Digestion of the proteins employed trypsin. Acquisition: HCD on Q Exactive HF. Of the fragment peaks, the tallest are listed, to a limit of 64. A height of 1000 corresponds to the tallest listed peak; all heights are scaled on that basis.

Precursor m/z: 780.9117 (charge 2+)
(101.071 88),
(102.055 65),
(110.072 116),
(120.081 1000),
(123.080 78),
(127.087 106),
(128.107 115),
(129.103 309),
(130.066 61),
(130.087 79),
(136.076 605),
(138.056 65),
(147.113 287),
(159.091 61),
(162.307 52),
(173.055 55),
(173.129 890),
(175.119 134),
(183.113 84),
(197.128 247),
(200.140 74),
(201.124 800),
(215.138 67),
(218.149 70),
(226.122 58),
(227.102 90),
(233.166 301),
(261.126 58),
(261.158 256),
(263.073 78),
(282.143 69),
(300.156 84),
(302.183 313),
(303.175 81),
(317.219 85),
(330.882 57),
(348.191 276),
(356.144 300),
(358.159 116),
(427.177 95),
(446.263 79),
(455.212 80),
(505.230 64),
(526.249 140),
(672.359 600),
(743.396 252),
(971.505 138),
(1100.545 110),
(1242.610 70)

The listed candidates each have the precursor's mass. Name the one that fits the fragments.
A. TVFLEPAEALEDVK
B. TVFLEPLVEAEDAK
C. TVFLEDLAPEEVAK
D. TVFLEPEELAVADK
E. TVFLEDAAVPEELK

Answer: C
b and y ions matched: 5 for A, 6 for B, 10 for C, 5 for D and 5 for E.

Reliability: confident, 99%
Peak identities: 102.055 is imm(E); 120.081 is imm(F); 129.103 is y1-H2O; 130.087 is y1-NH3; 147.113 is y1; 173.129 is a2; 183.113 is b2-H2O; 200.140 is y2-H2O; 201.124 is b2; 218.149 is y2; 227.102 is internal PE; 233.166 is internal FL-CO; 261.158 is internal FL; 300.156 is internal DLA; 317.219 is y3; 348.191 is b3; 356.144 is internal PEE; 358.159 is internal LED; 446.263 is y4; 455.212 is internal PEEV; 505.230 is internal FLED; 526.249 is internal PEEVA; 672.359 is y6; 743.396 is y7; 971.505 is y9; 1100.545 is y10